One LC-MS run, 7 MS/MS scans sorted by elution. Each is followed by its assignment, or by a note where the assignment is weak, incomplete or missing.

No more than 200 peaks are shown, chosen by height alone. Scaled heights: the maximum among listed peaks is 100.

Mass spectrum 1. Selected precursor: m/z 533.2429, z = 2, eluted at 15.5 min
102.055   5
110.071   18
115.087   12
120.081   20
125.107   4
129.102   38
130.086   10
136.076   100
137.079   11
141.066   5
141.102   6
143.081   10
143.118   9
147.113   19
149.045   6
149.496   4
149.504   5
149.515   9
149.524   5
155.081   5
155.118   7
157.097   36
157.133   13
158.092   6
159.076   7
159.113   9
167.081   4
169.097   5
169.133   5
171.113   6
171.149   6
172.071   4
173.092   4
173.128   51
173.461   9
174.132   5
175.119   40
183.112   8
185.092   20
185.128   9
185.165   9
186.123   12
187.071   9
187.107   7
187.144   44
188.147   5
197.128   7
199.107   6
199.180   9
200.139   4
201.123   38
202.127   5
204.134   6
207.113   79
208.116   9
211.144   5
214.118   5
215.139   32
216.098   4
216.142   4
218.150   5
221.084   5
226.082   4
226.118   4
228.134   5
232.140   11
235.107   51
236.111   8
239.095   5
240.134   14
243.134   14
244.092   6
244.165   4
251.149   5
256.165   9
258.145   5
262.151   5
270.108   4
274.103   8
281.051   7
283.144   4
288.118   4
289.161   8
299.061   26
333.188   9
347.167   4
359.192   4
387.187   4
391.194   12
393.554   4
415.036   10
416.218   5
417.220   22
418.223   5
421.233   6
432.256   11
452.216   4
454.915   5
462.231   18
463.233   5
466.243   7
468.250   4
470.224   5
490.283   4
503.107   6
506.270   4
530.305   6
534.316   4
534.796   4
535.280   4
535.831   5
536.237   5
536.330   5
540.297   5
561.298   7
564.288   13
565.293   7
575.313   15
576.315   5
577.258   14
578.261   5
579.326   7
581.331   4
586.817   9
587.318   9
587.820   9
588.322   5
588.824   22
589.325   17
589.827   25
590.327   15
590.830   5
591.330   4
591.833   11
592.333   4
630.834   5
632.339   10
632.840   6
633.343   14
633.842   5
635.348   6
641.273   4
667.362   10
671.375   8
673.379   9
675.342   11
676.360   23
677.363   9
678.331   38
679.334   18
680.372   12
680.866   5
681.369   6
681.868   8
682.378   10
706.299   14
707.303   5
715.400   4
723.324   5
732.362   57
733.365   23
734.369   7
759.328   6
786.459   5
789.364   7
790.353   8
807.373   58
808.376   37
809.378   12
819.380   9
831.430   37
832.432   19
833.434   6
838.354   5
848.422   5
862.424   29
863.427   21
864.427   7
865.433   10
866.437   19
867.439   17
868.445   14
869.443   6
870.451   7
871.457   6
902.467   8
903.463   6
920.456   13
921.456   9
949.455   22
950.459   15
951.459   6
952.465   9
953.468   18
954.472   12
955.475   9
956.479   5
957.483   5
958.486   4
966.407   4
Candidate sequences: not identified

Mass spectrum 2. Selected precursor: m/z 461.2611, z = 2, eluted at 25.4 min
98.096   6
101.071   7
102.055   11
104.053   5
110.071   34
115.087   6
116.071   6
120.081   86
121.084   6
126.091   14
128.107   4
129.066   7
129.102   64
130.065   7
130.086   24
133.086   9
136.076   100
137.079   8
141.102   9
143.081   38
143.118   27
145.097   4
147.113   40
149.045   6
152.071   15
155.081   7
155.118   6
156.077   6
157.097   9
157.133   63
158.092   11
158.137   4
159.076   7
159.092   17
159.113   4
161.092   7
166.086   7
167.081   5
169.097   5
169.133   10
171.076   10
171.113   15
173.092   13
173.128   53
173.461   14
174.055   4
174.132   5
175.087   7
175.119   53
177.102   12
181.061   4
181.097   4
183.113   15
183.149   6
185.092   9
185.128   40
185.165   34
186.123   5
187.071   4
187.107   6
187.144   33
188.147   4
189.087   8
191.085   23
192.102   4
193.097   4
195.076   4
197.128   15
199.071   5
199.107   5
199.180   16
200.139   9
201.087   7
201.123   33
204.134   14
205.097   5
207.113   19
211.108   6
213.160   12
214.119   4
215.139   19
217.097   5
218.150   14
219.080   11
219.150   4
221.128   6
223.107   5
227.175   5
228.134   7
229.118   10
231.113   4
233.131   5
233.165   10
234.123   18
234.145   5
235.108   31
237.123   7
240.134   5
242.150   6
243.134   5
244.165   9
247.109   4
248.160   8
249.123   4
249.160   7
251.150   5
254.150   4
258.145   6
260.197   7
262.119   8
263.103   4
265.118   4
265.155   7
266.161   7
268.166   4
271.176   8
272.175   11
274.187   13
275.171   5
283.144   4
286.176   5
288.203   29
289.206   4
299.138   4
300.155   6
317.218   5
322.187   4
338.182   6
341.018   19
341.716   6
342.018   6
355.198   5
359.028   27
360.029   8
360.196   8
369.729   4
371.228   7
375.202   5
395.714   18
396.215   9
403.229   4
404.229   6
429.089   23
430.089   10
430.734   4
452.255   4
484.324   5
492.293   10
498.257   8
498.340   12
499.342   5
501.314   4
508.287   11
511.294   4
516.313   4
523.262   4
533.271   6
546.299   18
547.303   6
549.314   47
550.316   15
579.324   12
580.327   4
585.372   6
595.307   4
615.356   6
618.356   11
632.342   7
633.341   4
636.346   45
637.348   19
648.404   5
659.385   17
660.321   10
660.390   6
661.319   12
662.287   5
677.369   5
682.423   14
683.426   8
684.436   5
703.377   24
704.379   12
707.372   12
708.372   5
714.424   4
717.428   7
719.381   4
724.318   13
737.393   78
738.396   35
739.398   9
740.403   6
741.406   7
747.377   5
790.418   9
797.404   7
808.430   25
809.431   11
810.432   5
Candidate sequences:
  LATSGGFLR (98%)
Peaks accounted for: 120.08 is imm(F); 121.08 is imm(F) isotope; 157.13 is a2; 158.09 is y1-NH3; 158.14 is a2 isotope; 175.12 is y1; 185.13 is b2; 262.12 is internal-GGF; 268.17 is b3-H2O; 271.18 is y2-NH3; 286.18 is b3; 288.20 is y2; 289.21 is y2 isotope; 355.20 is b4-H2O; 360.20 is y7-H2O(2+); 375.20 is internal-GGFL; 395.71 is y8-H2O(2+); 396.22 is y8-H2O(2+) isotope; 452.26 is p-H2O(2+); 492.29 is y4; 549.31 is y5; 550.32 is y5 isotope; 636.35 is y6; 637.35 is y6 isotope; 719.38 is y7-H2O; 737.39 is y7; 738.40 is y7 isotope; 739.40 is y7 2nd isotope; 740.40 is y7 3rd isotope; 790.42 is y8-H2O; 808.43 is y8; 809.43 is y8 isotope; 810.43 is y8 2nd isotope

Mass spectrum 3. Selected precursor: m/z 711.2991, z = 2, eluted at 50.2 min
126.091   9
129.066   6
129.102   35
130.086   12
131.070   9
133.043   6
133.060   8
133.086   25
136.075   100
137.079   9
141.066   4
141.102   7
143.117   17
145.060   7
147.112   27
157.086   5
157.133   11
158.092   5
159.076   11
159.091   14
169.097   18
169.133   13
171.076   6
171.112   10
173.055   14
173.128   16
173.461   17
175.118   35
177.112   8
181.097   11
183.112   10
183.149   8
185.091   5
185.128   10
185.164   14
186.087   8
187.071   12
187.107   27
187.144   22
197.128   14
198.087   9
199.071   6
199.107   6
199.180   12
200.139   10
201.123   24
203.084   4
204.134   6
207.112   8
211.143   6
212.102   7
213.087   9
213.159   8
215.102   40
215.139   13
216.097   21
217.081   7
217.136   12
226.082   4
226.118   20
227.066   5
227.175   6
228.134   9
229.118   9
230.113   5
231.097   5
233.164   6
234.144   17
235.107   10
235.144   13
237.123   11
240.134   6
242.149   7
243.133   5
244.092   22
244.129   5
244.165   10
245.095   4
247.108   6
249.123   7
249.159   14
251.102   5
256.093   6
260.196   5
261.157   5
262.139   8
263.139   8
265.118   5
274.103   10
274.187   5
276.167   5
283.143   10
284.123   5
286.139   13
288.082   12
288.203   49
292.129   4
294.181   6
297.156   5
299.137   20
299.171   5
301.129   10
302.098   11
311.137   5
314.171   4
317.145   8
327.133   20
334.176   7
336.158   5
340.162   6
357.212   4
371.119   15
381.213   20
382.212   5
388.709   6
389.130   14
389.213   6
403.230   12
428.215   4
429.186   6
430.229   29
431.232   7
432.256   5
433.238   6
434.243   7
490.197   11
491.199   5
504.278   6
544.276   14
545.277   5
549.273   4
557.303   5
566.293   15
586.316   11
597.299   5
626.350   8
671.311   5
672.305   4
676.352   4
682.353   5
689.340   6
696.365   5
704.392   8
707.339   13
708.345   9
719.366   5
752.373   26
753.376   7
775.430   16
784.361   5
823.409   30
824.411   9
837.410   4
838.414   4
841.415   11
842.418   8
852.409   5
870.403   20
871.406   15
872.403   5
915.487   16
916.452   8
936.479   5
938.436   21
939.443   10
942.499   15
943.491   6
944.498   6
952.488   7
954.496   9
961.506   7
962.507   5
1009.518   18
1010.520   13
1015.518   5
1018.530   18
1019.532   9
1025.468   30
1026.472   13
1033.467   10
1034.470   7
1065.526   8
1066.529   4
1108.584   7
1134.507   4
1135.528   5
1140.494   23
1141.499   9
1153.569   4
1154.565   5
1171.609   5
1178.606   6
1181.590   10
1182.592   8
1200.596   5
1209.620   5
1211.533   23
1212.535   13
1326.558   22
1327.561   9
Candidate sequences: not identified

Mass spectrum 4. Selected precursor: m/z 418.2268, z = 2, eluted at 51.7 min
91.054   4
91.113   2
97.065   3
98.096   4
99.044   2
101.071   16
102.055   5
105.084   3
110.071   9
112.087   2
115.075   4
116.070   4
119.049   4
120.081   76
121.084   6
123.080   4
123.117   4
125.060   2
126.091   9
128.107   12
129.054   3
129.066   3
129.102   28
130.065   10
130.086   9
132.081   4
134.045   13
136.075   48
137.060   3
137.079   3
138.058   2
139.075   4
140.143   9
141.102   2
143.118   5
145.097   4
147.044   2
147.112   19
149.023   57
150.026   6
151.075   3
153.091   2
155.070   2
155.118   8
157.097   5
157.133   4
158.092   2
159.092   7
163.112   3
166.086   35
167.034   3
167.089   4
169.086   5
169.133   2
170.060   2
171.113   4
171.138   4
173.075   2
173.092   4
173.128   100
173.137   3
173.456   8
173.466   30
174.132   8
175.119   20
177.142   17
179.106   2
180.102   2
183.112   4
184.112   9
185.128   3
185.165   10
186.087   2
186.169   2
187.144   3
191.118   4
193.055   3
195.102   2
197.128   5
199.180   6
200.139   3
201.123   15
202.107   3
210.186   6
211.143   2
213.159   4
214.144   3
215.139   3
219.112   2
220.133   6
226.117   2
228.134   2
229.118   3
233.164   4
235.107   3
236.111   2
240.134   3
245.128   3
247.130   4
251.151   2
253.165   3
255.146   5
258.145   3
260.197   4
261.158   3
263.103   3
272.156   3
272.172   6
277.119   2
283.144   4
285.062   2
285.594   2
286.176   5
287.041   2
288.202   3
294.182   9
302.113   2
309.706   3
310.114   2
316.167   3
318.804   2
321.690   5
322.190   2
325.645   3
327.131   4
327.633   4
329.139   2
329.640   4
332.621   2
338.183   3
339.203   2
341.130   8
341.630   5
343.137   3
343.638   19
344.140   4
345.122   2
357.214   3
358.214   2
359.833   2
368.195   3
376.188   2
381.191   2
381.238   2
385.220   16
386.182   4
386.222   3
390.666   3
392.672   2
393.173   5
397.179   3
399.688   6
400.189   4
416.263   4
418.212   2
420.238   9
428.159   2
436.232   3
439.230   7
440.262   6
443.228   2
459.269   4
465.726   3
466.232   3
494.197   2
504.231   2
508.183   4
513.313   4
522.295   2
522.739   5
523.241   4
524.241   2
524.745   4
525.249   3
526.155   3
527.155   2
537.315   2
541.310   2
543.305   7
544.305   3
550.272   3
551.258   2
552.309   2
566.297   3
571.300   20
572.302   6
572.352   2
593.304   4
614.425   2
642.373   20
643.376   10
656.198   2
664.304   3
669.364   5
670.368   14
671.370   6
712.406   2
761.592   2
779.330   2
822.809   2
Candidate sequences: no confident match

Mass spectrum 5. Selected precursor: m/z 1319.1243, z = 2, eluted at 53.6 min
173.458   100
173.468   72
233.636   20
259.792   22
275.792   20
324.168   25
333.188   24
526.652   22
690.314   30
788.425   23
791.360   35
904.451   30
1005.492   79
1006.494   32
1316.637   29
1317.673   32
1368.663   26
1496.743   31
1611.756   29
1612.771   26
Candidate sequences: not identified

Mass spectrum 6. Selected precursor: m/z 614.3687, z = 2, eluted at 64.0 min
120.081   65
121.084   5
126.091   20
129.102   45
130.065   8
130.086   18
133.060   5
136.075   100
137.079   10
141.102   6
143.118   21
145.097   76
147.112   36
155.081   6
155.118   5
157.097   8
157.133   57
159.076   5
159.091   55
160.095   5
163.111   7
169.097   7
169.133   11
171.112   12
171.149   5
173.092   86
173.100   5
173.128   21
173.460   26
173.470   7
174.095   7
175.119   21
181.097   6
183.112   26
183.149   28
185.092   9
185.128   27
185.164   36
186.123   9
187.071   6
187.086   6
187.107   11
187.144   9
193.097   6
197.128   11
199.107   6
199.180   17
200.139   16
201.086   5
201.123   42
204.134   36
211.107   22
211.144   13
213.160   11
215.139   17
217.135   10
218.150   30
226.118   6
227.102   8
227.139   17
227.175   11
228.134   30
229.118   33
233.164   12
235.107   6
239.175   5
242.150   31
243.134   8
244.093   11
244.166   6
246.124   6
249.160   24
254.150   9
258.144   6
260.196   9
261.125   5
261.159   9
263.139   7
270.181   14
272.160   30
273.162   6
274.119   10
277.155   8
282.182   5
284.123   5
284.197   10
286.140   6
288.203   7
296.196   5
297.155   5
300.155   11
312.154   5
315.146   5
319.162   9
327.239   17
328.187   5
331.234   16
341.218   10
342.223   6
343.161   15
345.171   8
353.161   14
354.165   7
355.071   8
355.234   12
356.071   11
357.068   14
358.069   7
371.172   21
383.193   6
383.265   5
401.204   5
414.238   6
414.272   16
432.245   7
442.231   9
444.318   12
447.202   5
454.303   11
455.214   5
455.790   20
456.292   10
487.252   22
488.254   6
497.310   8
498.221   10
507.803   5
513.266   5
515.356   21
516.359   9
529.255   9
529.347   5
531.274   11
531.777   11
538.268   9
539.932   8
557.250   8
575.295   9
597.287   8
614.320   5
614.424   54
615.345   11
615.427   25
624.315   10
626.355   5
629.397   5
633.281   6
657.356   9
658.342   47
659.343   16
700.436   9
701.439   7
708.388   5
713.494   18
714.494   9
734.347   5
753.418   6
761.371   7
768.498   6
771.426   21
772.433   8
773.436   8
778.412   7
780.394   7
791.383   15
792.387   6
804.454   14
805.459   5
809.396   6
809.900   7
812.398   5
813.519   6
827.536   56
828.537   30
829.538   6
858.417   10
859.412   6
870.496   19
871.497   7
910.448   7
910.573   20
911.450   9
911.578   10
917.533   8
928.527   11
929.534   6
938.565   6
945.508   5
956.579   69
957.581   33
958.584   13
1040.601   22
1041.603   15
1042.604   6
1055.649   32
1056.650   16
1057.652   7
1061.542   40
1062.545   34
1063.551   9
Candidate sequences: no confident match

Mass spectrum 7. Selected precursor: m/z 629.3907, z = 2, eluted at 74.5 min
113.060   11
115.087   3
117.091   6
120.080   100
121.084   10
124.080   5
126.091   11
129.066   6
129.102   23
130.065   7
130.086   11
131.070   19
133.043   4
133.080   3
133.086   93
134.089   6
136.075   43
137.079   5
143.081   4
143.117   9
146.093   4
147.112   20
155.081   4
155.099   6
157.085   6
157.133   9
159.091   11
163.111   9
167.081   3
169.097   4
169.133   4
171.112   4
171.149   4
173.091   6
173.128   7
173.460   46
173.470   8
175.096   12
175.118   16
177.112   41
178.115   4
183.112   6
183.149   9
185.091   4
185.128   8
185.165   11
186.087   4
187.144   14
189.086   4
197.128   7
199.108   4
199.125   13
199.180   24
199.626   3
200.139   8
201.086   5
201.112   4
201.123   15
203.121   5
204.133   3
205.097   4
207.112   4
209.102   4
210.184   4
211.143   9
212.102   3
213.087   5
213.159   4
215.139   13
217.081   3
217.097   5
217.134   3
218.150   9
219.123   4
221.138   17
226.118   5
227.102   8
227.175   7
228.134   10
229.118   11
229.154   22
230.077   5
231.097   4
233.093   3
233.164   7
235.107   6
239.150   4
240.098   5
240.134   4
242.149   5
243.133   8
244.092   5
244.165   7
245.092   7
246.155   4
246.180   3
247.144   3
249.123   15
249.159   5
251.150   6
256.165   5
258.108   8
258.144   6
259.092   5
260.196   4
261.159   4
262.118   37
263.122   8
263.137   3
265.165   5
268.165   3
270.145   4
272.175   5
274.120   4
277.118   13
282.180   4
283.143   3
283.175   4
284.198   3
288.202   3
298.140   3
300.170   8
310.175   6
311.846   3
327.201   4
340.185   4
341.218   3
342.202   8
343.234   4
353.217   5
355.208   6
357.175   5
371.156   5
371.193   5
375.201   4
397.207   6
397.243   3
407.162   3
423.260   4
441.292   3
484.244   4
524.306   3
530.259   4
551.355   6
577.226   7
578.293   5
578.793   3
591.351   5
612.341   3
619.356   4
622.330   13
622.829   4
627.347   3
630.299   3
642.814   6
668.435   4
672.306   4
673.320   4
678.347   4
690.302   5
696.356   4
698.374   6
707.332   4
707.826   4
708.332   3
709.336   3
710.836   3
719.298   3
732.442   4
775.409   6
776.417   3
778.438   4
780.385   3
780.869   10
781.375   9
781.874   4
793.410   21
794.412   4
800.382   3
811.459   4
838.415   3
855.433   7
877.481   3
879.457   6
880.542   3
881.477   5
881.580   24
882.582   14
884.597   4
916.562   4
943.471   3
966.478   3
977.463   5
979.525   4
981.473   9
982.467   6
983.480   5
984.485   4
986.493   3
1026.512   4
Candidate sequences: unidentified

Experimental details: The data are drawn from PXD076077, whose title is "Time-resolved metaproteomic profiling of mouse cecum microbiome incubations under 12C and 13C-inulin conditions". The digesting enzyme was trypsin. The spectra come from Orbitrap Fusion, and fragmentation was by HCD.